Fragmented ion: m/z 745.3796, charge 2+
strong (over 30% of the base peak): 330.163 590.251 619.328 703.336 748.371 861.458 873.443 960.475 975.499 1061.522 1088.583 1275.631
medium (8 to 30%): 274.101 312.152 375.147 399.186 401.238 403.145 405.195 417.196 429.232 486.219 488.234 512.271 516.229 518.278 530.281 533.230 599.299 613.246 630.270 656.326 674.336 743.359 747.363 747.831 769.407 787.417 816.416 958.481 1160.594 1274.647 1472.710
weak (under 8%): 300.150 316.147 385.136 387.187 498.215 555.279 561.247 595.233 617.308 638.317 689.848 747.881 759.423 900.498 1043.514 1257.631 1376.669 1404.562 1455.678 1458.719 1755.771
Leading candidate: ITDVTSGLLGGEDGR [very strong]
Modifications: none; Formula: C61H104N18O25; Theoretical neutral mass: 1488.7420 Da; Error: +1.8 ppm; Matched intensity: 56%; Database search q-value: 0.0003; From protein: Phosphatidylinositol-glycan-specific phospholipase D (Gpld1, O70362); Protein positions: 740-754; Residues the ladder does not order: G11-R15
Marked peaks: y5 533.230, y6 590.251, y7 703.336, y8 816.416, y9 873.443, y10 960.475, y11 1061.522, y12 1160.594, y13 1275.631, y13²⁺ 638.317, y14 1376.669, b3 330.163, b4 429.232, b5 530.281, b6 617.308, b7 674.336, b8 787.417, b9 900.498, y11-H2O 1043.514, b3-H2O 312.152, b5-H2O 512.271, b6-H2O 599.299, b7-H2O 656.326, b8-H2O 769.407, a4 401.238, a8 759.423, int. TDV 316.147, int. TDVT 417.196

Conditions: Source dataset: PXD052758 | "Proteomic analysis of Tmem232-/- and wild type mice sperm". Sample: Mus musculus. Experimental condition: material: sperm from caudal epididymis; time: 8 weeks old; multiplexed genotypes: Tmem232 knockout and wild type. Protein cleavage by trypsin. Acquisition instrument: timsTOF Pro. Fragment m/z values are singly charged equivalents where a charge could be assigned, and as recorded otherwise.